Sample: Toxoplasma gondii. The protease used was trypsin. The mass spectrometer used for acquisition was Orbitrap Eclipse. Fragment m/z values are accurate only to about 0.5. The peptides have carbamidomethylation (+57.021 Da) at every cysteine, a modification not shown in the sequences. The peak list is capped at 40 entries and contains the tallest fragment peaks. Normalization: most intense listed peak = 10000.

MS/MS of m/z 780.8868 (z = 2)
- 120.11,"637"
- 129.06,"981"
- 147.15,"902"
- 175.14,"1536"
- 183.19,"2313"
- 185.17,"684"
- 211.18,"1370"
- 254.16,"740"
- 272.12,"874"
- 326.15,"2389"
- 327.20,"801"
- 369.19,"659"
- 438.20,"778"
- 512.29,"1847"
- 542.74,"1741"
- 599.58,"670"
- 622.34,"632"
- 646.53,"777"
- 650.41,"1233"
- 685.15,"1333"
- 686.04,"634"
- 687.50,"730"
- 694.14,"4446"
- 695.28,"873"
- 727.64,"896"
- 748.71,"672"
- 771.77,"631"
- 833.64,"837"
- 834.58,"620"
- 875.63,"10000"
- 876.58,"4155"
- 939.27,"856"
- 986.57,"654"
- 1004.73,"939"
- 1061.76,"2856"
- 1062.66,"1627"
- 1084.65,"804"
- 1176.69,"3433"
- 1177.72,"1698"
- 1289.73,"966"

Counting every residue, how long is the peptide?
14 residues in total.

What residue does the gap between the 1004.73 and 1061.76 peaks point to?
The interval measures 57.03 and matches glycine (G), residue mass 57.02.

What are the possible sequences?
SSPLDGEPQFQSLR (prob. 99%)

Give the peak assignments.
imm F: 120.11
a2: 147.15
b2 or y1: 175.14
b3-H2O: 254.16
b3: 272.12
y7^2: 438.20
y5: 650.41
y12-H2O^2: 685.15
y12^2: 694.14
p-H2O^2: 771.77
y7: 875.63
y7 isotope: 876.58
y8-H2O: 986.57
y8: 1004.73
y9: 1061.76
y9 isotope: 1062.66
y10: 1176.69
y10 isotope: 1177.72
y11: 1289.73

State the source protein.
DnaJ domain-containing protein (TGME49_244350, S8F426), residues 320 to 333.

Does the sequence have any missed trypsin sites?
The peptide contains none.

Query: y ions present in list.
y5, y7, y8, y9, y10, y11 and y12.

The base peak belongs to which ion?
Ion y7 is the peak at m/z 875.63: the last 7 residues (PQFQSLR), charge 1+.